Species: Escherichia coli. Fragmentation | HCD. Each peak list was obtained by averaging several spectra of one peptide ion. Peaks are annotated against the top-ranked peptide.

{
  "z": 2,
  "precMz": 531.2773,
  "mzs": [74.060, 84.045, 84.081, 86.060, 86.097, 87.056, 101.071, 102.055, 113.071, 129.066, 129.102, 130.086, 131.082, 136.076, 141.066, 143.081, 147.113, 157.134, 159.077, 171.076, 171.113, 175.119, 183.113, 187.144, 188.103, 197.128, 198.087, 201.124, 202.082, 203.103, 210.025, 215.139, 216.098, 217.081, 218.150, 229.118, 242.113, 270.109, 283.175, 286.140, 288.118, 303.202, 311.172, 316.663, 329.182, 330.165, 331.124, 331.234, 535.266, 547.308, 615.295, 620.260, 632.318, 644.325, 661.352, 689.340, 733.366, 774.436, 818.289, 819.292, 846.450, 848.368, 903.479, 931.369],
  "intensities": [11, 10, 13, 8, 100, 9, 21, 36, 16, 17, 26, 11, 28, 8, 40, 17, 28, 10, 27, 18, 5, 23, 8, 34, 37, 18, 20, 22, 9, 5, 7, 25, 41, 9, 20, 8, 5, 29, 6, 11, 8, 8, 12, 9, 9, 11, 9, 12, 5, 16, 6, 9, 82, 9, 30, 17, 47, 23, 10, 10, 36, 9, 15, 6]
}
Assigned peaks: y1 = 147.113 | y2 = 218.150 | y3 = 331.234 | y5 = 547.308 | y6 = 661.352 | y7 = 774.436 | y8 = 903.479 | b2 = 159.077 | b3 = 288.118 | y1-H2O = 129.102 | y1-NH3 = 130.086 | y2-NH3 = 201.124 | y6-NH3 = 644.325 | b2-H2O = 141.066 | b3-H2O = 270.109 | a2 = 131.082 | int SEL = 330.165 | int NSE = 331.124 | imm(T) = 74.060 | imm(E-H2O) = 84.045 | imm(K-NH3) = 84.081 | imm(L/I) = 86.097 | imm(N) = 87.056 | imm(E) = 102.055
Suggested sequence: GTELNSELAK (0.99)
Modifications: none
Elemental formula: C44H76N12O18
Monoisotopic mass: 1060.5401 Da
Explained intensity: 45%
Source protein: Periplasmic serine endoprotease DegP (degP, P0C0V0)
Location: 295-304
Protein's organism: Escherichia coli
Stretches of unproven order: G1-T2, S6-E7